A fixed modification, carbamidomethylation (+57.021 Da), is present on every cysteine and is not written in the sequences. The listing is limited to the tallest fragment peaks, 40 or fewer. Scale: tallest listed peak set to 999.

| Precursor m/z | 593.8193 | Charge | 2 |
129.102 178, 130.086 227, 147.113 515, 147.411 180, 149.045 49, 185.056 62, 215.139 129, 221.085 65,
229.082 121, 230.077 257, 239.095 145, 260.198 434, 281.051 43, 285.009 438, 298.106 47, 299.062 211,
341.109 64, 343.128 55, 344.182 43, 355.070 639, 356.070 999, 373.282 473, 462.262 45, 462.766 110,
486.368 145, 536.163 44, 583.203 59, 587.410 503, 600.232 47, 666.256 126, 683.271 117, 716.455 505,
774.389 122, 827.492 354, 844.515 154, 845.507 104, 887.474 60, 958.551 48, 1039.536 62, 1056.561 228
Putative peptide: [Acetyl]-ADNQETILLK
Certainty: 99%
Mods: acetylation on the N-terminus | Molecular formula: C51H87N13O19 | Monoisotopic mass: 1185.6241 Da | Precursor error: -0.1 ppm | Intensity explained: 56% | Bonds covered: 8 of 9 | Protein's organism: Trichoplusia ni | Precursor neutral mass: 1185.624 Da
Identified fragments:
* 147.113 = y1
* 716.455 = y6
* 587.410 = y5
* 373.282 = y3
* 260.198 = y2
* 827.492 = y7-NH3
* 230.077 = internal DN
* 1056.561 = y9-NH3
* 130.086 = y1-NH3
* 129.102 = y1-H2O
* 844.515 = y7
* 486.368 = y4
* 215.139 = internal TI
* 229.082 = b2
* 683.271 = b6-H2O
* 583.203 = b5-NH3
* 343.128 = b3
* 958.551 = y8
* 600.232 = b5
* 344.182 = internal ETI

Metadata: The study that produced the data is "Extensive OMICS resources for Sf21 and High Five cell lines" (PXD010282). The study covers Spodoptera frugiperda and Trichoplusia ni. Protease used: trypsin. Where isotope peaks gave a fragment's charge, it was converted to its singly charged m/z.